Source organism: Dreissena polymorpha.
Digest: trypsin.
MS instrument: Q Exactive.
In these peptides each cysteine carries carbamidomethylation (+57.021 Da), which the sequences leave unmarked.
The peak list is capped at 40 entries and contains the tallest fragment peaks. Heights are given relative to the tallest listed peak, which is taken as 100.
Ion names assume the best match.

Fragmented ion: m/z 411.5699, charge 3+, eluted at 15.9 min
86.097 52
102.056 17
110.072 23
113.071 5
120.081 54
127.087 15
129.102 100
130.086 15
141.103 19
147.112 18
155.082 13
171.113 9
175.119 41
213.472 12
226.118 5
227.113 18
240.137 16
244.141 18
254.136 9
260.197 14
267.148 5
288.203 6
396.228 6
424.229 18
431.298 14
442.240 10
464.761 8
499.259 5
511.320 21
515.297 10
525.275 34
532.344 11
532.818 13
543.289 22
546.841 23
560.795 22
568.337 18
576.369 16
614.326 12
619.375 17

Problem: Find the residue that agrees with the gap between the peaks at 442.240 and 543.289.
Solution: The distance between the peaks is 101.049, which fits the residue mass of threonine (T), 101.048.

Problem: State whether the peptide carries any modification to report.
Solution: Yes, it has carbamylation on K9.

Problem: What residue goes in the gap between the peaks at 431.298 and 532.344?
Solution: The gap comes to 101.046. The residue that fits is threonine (T), residue mass 101.048.

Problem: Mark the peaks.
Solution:
  147.112 y1
  260.197 y2
  431.298 y3
  532.344 y4
  619.375 y5
  244.141 b2
  442.240 b4
  543.289 b5
  614.326 b6
  129.102 y1-H2O
  130.086 y1-NH3
  227.113 b2-NH3
  424.229 b4-H2O
  525.275 b5-H2O
  515.297 a5
  86.097 imm. L/I

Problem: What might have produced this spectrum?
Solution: SRPTTASTK[Carbamyl]IK (highly likely)

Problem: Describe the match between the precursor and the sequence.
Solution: Against the calculated m/z of 411.5701, the error is -0.5 ppm.